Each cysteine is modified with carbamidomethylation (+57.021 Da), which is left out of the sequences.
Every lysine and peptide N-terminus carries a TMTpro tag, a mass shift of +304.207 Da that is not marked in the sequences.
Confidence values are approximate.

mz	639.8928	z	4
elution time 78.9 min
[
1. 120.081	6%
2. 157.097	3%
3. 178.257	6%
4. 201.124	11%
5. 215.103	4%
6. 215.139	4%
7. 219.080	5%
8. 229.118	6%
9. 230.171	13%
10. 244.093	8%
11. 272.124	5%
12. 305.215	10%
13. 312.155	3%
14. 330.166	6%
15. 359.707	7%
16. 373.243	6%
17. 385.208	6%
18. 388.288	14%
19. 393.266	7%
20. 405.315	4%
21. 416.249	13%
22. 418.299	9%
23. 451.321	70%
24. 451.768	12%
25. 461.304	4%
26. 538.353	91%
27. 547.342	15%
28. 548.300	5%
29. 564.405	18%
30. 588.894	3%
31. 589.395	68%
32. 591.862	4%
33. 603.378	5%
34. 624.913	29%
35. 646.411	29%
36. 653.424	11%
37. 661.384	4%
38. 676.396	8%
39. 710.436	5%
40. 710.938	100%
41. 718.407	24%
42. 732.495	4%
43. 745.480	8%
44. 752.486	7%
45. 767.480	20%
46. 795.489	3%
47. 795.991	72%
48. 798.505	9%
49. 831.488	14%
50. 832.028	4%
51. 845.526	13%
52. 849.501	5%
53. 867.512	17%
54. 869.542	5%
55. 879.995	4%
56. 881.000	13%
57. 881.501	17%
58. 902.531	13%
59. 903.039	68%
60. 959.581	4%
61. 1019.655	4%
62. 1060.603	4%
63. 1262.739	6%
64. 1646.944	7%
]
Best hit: IEVVKAGDLGVDLTSK [0.99]
Molecular formula: C96[13C]21H201N21[15N]6O34 | Theoretical neutral mass: 2555.5356 Da | Intensity explained: 72% | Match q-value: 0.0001 | From protein: Electron transfer flavoprotein subunit beta (Etfb, Q9DCW4) | Taxon: Mus musculus | Neutral mass: 2555.542 Da | Order not fixed by the main ion series: none
Marked peaks: 157.097 is internal GV, 201.124 is internal EV-CO, 215.103 is internal VD, 215.139 is internal LT, 229.118 is internal EV, 244.093 is internal AGD, 272.124 is internal GVD, 305.215 is tag ion, 312.155 is internal DLT-H2O, 330.166 is internal DLT, 385.208 is internal DLGV, 418.299 is b1+, 451.321 is y1+, 538.353 is y2+, 547.342 is b2+, 589.395 is b5++, 624.913 is b6++, 646.411 is b3+, 653.424 is b7++, 676.396 is internal KAGD, 710.938 is b8++, 745.480 is b4+, 752.486 is y4+, 767.480 is b9++, 795.991 is b10++, 845.526 is b11++, 849.501 is y5-H2O+, 867.512 is y5+, 903.039 is b12++, 959.581 is b13++
Likely interfering peptide: GGELGLAM[+15.9949]ASFLK [z=3] - 548.300 is b3+, 564.405 is y2+, 661.384 is b4+, 718.407 is b5+, 798.505 is y4+, 831.488 is b6+, 869.542 is y5+, 902.531 is b7+

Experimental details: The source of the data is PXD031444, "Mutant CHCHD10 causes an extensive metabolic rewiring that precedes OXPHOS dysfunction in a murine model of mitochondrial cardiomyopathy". Sample species: Mus musculus. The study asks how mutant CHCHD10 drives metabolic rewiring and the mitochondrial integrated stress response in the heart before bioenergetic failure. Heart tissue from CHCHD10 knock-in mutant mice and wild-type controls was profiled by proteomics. Experimental condition: material: heart. Digestion protease: trypsin. Recorded with HCD fragmentation (instrument: Orbitrap Fusion Lumos).